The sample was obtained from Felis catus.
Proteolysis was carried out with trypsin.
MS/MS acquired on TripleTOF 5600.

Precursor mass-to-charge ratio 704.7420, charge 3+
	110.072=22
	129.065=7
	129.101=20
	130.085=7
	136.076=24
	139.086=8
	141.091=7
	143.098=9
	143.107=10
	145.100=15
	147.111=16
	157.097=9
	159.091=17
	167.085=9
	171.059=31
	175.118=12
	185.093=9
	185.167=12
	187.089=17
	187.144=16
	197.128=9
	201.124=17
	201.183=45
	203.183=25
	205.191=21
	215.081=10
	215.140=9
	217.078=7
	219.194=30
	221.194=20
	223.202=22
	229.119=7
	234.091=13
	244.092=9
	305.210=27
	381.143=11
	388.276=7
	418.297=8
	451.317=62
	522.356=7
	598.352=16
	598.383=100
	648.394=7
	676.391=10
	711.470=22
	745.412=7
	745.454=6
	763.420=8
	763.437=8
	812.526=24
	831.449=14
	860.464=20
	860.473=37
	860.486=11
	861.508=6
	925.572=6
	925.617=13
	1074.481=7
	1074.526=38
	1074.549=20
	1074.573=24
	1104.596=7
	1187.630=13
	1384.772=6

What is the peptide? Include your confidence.
1. [Acetyl]-GDPSK[iTRAQ8plex]QDILTIFK[iTRAQ8plex], 99%

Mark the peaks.
y2 598.383, y1 451.317, b7 1074.526, int PSK[iTRAQ8plex]QD 860.473, tag ion 305.210, y4 812.526, y3 711.470, b5 831.449, b8 1187.630, y5 925.617, b4-H2O 381.143, int K[iTRAQ8plex]QD 676.391, int SK[iTRAQ8plex]QD 763.420, int SK[iTRAQ8plex]Q 648.394, int PSK[iTRAQ8plex]Q 745.454

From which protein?
ADP-ribosylation factor GTPase-activating protein 3 (ARFGAP3, A0ABI7Y6S8), residues 2 to 14.

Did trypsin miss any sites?
1, after K5.